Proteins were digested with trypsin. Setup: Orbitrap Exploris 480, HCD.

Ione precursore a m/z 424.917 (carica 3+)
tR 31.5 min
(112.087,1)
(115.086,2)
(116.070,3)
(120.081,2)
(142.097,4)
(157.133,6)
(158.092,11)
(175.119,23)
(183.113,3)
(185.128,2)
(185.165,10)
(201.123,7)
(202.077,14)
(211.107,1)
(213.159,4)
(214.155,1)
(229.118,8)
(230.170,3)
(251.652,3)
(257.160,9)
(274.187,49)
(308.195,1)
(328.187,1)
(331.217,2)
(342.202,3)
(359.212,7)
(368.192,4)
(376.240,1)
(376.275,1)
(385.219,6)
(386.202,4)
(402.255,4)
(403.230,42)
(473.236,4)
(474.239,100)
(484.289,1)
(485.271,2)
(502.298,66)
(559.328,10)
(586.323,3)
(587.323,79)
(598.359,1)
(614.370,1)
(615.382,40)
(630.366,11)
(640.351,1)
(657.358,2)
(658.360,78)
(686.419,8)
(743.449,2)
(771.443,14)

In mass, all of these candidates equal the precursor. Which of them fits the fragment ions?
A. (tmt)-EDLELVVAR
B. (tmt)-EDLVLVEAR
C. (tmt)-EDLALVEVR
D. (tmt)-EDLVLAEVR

The answer is C. b and y ions matched to peaks: 5 for A, 5 for B, 13 for C and 7 for D.

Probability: 99%
Peak assignments:
immonium R-NH3: 112.087
internal LA-CO: 157.133
y1-NH3: 158.092
y1: 175.119
internal LA: 185.128
internal LV-CO: 185.165
internal DL-CO: 201.123
internal LV: 213.159
internal DL: 229.118
intact tag: 230.170
y4^2: 251.652
y2-NH3: 257.160
y2: 274.187
y5^2: 308.195
internal VEV: 328.187
a1: 331.217
internal LVE: 342.202
b1: 359.212
y3-H2O: 385.219
y3-NH3: 386.202
y3: 403.230
b2: 474.239
y4-H2O: 484.289
y4-NH3: 485.271
y4: 502.298
a3: 559.328
b3: 587.323
y5-NH3: 598.359
y5: 615.382
a4: 630.366
b4-H2O: 640.351
b4: 658.360
y6: 686.419
a5: 743.449
b5: 771.443